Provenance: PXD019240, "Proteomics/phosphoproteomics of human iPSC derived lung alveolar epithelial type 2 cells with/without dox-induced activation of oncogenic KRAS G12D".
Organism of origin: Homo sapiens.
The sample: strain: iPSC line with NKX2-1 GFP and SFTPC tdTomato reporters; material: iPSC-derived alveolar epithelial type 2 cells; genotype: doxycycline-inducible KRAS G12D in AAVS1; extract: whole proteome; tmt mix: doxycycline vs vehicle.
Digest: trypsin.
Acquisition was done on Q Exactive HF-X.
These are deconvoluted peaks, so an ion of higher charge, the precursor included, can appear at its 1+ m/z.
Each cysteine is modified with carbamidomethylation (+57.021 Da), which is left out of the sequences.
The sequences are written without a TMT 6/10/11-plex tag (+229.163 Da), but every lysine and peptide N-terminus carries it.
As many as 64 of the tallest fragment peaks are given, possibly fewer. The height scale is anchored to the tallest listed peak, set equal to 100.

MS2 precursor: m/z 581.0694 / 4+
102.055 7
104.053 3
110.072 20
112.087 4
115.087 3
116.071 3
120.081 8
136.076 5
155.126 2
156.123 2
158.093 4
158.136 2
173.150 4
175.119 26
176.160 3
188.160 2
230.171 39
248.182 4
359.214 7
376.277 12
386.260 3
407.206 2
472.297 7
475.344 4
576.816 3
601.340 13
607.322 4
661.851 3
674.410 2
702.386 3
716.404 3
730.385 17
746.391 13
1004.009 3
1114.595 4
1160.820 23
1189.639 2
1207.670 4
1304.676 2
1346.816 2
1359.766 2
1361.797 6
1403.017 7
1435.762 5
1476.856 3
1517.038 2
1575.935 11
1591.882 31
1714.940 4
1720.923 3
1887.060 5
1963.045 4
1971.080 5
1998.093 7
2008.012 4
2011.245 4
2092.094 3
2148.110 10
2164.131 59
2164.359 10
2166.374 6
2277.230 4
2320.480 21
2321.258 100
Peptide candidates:
1. ELEELRDKNESLTMR (very strong)
Modifications: only the fixed ones | Calculated mass: 2320.2462 Da | Matched intensity: 51% | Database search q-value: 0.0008 | Source protein: Nuclear mitotic apparatus protein 1 (NUMA1, Q14980) | Protein positions: 277-291 | Observed mass: 2320.248 Da | Order taken from the database: L5-R6, K8-E10, S11-L12, T13-M14
Peak annotations:
102.055 7 imm(E)
104.053 3 imm(M)
110.072 20 unassigned
112.087 4 imm(R-NH3)
115.087 3 unassigned
116.071 3 unassigned
120.081 8 unassigned
136.076 5 unassigned
155.126 2 unassigned
156.123 2 unassigned
158.093 4 y1-NH3
158.136 2 unassigned
173.150 4 unassigned
175.119 26 y1
176.160 3 unassigned
188.160 2 unassigned
230.171 39 tag ion
248.182 4 unassigned
359.214 7 b1
376.277 12 unassigned
386.260 3 unassigned
407.206 2 y3
472.297 7 b2
475.344 4 unassigned
576.816 3 prec-NH3++++
601.340 13 b3
607.322 4 y5
661.851 3 y9++
674.410 2 unassigned
702.386 3 a4
716.404 3 unassigned
730.385 17 b4
746.391 13 unassigned
1004.009 3 unassigned
1114.595 4 b7
1160.820 23 unassigned
1189.639 2 unassigned
1207.670 4 y8
1304.676 2 y9-H2O
1346.816 2 unassigned
1359.766 2 unassigned
1361.797 6 unassigned
1403.017 7 unassigned
1435.762 5 unassigned
1476.856 3 unassigned
1517.038 2 unassigned
1575.935 11 unassigned
1591.882 31 y11
1714.940 4 b10
1720.923 3 y12
1887.060 5 unassigned
1963.045 4 y14
1971.080 5 unassigned
1998.093 7 b13-H2O
2008.012 4 unassigned
2011.245 4 unassigned
2092.094 3 unassigned
2148.110 10 unassigned
2164.131 59 unassigned
2164.359 10 unassigned
2166.374 6 unassigned
2277.230 4 unassigned
2320.480 21 unassigned
2321.258 100 prec